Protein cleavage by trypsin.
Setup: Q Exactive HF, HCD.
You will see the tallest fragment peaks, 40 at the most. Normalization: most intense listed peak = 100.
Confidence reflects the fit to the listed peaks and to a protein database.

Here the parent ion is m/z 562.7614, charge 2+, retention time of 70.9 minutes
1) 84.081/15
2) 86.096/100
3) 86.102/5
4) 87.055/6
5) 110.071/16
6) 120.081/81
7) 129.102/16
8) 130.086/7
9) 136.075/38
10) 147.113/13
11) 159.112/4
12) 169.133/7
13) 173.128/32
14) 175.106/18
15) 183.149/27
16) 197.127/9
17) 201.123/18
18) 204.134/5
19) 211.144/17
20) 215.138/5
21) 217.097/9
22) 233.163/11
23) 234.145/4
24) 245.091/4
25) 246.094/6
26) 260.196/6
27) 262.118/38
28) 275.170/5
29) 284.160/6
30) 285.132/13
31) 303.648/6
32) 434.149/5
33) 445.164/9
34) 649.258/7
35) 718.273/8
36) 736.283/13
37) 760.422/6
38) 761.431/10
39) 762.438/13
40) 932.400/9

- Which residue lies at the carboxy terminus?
  That is glycine (G).

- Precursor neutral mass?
  The calculation (m/z − 1.00728) × 2 returns 1123.508 Da.

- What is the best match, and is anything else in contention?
    FHC(+57.02)GFSITVG: 99%

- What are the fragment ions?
  175.106 (y2); 285.132 (b2); 445.164 (b3); 649.258 (b5); 736.283 (b6); 718.273 (b6-H2O); 932.400 (b8-H2O); 173.128 (internal-SI-CO); 197.127 (internal-IT-H2O); 201.123 (internal-SI); 215.138 (internal-IT); 86.096 (imm. L/I); 110.071 (imm. H); 120.081 (imm. F)

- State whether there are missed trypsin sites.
  Missed sites: 0.

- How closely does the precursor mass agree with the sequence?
  From the calculated m/z, 562.7633, an error of -3.4 ppm follows.